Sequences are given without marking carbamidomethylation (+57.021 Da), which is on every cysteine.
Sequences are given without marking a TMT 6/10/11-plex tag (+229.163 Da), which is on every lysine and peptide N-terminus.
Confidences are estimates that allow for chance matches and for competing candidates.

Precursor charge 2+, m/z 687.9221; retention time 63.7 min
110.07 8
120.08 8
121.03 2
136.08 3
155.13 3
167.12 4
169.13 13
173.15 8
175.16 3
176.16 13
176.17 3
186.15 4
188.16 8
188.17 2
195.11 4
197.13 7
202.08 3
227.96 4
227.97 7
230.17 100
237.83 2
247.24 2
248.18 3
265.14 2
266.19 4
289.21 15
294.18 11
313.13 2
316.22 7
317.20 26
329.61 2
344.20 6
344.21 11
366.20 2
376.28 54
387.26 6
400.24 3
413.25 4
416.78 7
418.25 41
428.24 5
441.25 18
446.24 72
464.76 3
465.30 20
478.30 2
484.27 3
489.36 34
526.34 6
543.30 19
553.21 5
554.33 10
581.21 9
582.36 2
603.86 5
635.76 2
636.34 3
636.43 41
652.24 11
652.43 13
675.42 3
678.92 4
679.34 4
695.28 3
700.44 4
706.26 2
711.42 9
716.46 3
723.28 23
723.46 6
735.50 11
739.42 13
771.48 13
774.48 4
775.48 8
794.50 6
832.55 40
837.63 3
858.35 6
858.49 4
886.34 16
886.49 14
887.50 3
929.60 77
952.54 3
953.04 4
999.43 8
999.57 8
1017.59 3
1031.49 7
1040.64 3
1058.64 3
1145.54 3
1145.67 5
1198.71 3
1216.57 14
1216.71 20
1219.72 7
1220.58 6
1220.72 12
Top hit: SEPPVFLK (99%)
PTMs: only the fixed ones; Elemental formula: C60[13C]8H109N11[15N]2O16; Calculated monoisotopic mass: 1373.8324 Da; Intensity explained: 64%; Bond coverage: 7 of 7; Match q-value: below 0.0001; From protein: Protein Obscurin (Obsc, A8DYP0); Location: 2714-2721; Taxon: Drosophila melanogaster
Assignments:
120.08,F immonium
167.12,int(PP-28)
169.13,int(PV-28)
195.11,int(PP)
197.13,int(PV)
230.17,intact tag
289.21,a1
294.18,int(PPV)
317.20,b1
344.20,int(PVF)
376.28,y1
416.78,y5^2+
418.25,a2
428.24,b2-18
441.25,int(PPVF)
446.24,b2
465.30,y6^2+
489.36,y2
543.30,b3
554.33,int(PPVFL)
636.43,y3
678.92,p-18^2+
711.42,a5
735.50,y4
739.42,b5
832.55,y5
858.49,a6
886.49,b6
929.60,y6
999.57,b7
1040.64,y7-18
1058.64,y7

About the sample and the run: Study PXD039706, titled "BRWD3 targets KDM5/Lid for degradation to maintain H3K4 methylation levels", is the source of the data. Sample source (organism): Drosophila melanogaster. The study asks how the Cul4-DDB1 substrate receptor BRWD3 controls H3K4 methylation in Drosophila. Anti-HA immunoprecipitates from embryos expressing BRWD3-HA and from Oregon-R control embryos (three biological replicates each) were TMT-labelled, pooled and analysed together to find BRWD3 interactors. Sample conditions: material: embryos; time: 18-24 h after egg laying; extract: anti-HA immunoprecipitation; mixed conditions: BRWD3-HA IP and Oregon-R control IP, 3 replicates each. Enzyme: trypsin. The instrument was Orbitrap Fusion, and the fragmentation method was HCD.